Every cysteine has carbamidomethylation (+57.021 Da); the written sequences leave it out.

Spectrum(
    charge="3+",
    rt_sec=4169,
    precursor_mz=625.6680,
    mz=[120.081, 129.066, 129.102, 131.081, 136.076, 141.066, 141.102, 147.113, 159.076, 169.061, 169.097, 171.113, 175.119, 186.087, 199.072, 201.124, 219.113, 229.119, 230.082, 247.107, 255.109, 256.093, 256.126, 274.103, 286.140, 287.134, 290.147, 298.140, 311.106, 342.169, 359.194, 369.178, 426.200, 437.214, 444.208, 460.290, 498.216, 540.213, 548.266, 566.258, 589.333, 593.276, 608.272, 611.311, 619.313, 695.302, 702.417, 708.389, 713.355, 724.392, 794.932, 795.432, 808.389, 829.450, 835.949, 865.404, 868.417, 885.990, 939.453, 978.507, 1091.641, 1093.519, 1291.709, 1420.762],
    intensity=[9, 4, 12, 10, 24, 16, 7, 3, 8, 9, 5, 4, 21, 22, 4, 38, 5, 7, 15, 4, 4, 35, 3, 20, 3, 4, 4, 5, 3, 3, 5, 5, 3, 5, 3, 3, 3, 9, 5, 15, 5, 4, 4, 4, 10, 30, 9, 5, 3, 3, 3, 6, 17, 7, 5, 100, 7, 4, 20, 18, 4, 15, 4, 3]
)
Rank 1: GQTPAEAELLYLENAKK, confident, 99%
Modified residues: none
Formula: C83H135N21O28
Explained intensity: 19%
Bond coverage: 9 of 16
Residues whose order the peaks leave open: G1-Q2, P4-A5, A7-E8, L9-Y11, N14-K16
Annotated peaks: [(147.113, "y1"), (460.290, "y4"), (589.333, "y5"), (702.417, "y6"), (1091.641, "y9"), (1291.709, "y11"), (1420.762, "y12"), (794.932, "y14^2+"), (186.087, "b2"), (287.134, "b3"), (129.102, "y1-H2O"), (169.061, "b2-NH3"), (437.214, "b5-H2O"), (566.258, "b6-H2O"), (136.076, "imm Y")]

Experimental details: The peptides result from digestion with trypsin. Source instrument: Q Exactive HF.